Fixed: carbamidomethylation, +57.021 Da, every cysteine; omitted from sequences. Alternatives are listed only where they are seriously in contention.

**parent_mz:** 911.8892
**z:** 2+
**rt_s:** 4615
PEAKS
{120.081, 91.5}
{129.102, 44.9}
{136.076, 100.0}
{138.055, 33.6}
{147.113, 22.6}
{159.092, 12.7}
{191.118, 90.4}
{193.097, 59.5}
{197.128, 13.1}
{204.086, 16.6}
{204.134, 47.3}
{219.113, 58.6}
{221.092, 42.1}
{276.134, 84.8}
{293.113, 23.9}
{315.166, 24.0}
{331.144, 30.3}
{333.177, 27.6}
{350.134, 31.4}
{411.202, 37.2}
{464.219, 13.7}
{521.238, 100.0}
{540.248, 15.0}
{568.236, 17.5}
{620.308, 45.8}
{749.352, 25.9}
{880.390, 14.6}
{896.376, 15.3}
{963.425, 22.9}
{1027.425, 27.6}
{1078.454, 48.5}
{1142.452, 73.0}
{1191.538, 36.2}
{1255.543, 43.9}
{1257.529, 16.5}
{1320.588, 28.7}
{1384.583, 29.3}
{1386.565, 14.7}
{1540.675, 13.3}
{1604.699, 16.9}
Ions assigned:
y1: 147.113
y2: 204.134
y3: 333.177
y4: 464.219
y5: 521.238
y6: 620.308
y7: 749.352
y8: 880.390
y9: 1027.425
y10: 1142.452
y11: 1255.543
y12: 1384.583
b2: 219.113
b3: 276.134
b5: 568.236
y1-H2O: 129.102
y3-H2O: 315.166
y9-CH4SO: 963.425
y10-CH4SO: 1078.454
y11-CH4SO: 1191.538
y12-CH4SO: 1320.588
y14-CH4SO: 1540.675
a2: 191.118
a5: 540.248
internal-GY-CO: 193.097
internal-GY: 221.092
internal-YE: 293.113
internal-GYE: 350.134
Imm-F: 120.081
Imm-Y: 136.076
Putative IDs:
1. AFGYEIDM(ox)MEVGMEGK | fair, 80%
2. AFGYEIDMM(ox)EVGMEGK | speculative, 15%
Observed mass: 1821.764 Da

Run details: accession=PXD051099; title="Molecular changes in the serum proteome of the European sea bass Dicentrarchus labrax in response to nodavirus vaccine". The sample under study is from Dicentrarchus labrax. The study characterises the serum proteome of European sea bass by shotgun proteomics and compares serum from fish vaccinated against red-spotted grouper nervous necrosis nodavirus (RGNNV) with serum from unvaccinated fish. Conditions of this sample: material: blood serum. The digesting enzyme was trypsin. MS/MS acquired on Orbitrap Exploris 480.